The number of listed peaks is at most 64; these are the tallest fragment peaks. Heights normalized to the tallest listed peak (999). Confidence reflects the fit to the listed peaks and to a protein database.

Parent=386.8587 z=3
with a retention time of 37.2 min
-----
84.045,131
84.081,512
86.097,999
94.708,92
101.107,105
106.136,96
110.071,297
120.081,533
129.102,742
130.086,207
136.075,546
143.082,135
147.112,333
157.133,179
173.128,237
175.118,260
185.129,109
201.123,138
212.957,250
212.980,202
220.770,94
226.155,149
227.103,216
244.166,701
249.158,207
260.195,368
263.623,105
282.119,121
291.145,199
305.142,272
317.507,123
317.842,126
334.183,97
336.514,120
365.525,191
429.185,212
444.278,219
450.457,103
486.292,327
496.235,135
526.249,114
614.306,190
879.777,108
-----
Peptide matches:
#1 SGHFPM[+15.9949]PELK (confident, 99%)
Mods: oxidation on M6
Chemical formula: C52H79N13O15S
Monoisotopic mass: 1157.5539 Da
Share of listed intensity explained: 49%
Cleavages seen: 6 of 9
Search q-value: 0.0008
Taxon: Bos taurus
Measured neutral mass: 1157.554 Da
Fragment annotation:
-----
84.045,131 immonium E-H2O
84.081,512 immonium K-NH3
86.097,999 immonium L/I
94.708,92 unassigned
101.107,105 immonium K
106.136,96 unassigned
110.071,297 immonium H
120.081,533 immonium F
129.102,742 y1-H2O
130.086,207 y1-NH3
136.075,546 unassigned
143.082,135 unassigned
147.112,333 y1
157.133,179 unassigned
173.128,237 unassigned
175.118,260 unassigned
185.129,109 unassigned
201.123,138 unassigned
212.957,250 unassigned
212.980,202 unassigned
220.770,94 unassigned
226.155,149 unassigned
227.103,216 unassigned
244.166,701 unassigned
249.158,207 unassigned
260.195,368 y2
263.623,105 b5²⁺
282.119,121 b3
291.145,199 unassigned
305.142,272 unassigned
317.507,123 unassigned
317.842,126 unassigned
334.183,97 unassigned
336.514,120 unassigned
365.525,191 prec-CH4SO³⁺
429.185,212 b4
444.278,219 unassigned
450.457,103 unassigned
486.292,327 y4
496.235,135 unassigned
526.249,114 unassigned
614.306,190 unassigned
879.777,108 unassigned
-----

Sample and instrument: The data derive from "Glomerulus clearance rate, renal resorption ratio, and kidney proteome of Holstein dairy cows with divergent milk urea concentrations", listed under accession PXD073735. The analysed material came from Bos taurus. Experimental condition: strain: German Holstein; material: kidney cortex and medulla; medium: total mixed ration, 15% crude protein. Proteins were cut into peptides with trypsin. Run on Q Exactive HF.